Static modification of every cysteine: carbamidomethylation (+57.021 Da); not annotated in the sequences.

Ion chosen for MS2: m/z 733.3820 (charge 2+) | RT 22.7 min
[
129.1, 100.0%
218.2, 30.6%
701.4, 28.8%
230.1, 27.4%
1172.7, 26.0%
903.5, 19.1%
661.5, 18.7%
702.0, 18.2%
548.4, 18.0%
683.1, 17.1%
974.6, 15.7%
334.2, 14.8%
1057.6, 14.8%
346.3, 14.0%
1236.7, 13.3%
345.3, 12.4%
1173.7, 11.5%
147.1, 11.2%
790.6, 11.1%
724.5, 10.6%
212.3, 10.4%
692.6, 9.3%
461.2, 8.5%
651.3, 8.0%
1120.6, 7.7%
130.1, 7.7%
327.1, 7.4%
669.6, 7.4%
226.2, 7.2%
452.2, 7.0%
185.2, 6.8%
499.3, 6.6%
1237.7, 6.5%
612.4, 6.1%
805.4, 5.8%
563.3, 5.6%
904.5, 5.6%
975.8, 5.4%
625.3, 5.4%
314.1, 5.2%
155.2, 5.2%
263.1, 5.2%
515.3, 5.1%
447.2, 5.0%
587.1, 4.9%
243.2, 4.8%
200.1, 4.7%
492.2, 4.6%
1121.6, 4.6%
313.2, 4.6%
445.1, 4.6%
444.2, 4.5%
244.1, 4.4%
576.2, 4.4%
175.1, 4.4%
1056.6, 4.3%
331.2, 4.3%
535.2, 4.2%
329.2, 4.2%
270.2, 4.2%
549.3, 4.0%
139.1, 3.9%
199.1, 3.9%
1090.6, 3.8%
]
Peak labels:
y1 147.1
y2 218.2
y3 346.3
y4 461.2
y5 548.4
y6 661.5
y6^2 331.2
y7 790.6
y8 903.5
y9 974.6
y11 1236.7
y12^2 683.1
b2 230.1
b3 345.3
b4 492.2
b5 563.3
b7 805.4
b10 1120.6
y1-H2O 129.1
y3-NH3 329.2
y4-NH3 444.2
b2-H2O 212.3
b3-H2O 327.1
a5 535.2
precursor-H2O^2 724.5
y5 isotope 549.3
y8 isotope 904.5
y11 isotope 1237.7
Putative IDs:
- TKDM(+15.99)ALELSDKAK, 99%
PTMs: oxidation on M4
Formula: C61H108N16O23S
Mass error: +0.0 ppm
Intensity explained: 59%
Taxon: Mycolicibacterium smegmatis
Observed mass: 1464.749 Da
Residues the ladder does not order: none

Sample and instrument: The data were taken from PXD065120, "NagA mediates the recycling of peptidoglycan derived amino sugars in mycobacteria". The sample comes from Mycolicibacterium smegmatis. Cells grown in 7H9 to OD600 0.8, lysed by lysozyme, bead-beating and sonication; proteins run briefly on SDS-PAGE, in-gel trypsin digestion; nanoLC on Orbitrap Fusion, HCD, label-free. Experimental condition: material: whole cells; medium: Middlebrook 7H9; time: mid-exponential phase (OD600 0.8); genotype: wild type. Digestion was done with trypsin. Measured on Orbitrap Fusion. Expect fragment mass errors of up to 0.5 m/z.